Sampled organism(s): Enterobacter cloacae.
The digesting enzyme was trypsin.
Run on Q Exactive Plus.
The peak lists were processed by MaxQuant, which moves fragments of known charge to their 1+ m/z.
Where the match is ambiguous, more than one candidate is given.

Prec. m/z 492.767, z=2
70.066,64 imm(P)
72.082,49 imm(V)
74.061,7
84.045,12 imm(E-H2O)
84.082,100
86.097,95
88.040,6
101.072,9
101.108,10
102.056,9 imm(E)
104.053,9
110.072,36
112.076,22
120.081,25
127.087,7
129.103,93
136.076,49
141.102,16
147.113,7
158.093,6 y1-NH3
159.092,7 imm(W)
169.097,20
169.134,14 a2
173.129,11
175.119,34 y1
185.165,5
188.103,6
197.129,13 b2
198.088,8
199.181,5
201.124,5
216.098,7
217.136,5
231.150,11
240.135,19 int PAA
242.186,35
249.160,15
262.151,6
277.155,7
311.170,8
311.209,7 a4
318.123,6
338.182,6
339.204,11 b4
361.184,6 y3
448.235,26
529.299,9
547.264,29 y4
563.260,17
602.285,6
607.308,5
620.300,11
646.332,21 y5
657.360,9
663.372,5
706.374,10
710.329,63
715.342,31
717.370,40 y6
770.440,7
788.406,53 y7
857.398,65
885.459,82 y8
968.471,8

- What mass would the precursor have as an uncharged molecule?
  983.519 Da; that is (m/z − 1.00728) times 2.

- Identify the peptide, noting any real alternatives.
  VPAAVWGER [secure]